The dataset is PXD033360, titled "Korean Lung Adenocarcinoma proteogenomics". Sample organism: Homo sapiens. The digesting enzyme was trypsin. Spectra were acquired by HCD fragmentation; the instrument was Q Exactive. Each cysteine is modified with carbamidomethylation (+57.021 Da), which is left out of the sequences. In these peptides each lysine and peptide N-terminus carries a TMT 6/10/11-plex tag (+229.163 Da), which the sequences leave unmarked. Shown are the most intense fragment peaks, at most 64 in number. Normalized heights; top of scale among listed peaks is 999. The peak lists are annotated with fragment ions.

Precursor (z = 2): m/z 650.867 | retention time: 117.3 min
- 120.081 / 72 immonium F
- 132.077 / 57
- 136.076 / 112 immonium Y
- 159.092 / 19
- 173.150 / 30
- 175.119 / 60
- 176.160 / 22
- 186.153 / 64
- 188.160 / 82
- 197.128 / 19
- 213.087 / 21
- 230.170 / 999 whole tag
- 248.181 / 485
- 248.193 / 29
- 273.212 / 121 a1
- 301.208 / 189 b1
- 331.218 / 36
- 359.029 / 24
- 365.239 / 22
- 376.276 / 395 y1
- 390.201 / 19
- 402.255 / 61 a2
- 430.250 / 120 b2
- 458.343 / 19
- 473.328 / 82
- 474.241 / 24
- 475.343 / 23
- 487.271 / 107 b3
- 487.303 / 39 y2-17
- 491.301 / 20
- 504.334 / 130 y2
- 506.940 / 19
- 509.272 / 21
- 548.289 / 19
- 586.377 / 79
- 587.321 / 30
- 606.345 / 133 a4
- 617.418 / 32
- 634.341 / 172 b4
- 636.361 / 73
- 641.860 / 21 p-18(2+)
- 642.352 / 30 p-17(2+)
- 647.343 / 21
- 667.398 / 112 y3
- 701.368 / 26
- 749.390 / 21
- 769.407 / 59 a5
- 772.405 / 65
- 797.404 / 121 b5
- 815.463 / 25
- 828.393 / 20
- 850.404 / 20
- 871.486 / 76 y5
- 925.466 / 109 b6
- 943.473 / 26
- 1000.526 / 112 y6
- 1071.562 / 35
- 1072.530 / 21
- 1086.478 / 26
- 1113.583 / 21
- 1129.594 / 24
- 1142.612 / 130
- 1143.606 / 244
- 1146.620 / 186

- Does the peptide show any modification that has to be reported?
  The answer is no.

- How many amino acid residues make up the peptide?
  Number of residues: 7.

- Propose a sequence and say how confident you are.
  AEGFYQK (almost certain)

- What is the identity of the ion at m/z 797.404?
  The signal at m/z 797.404 corresponds to b5, namely the first 5 residues (AEGFY), charge 1+.

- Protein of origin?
  Microtubule-associated protein 1A (MAP1A, P78559), residues 677 to 683.

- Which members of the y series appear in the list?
  y1, y2, y3, y5 and y6.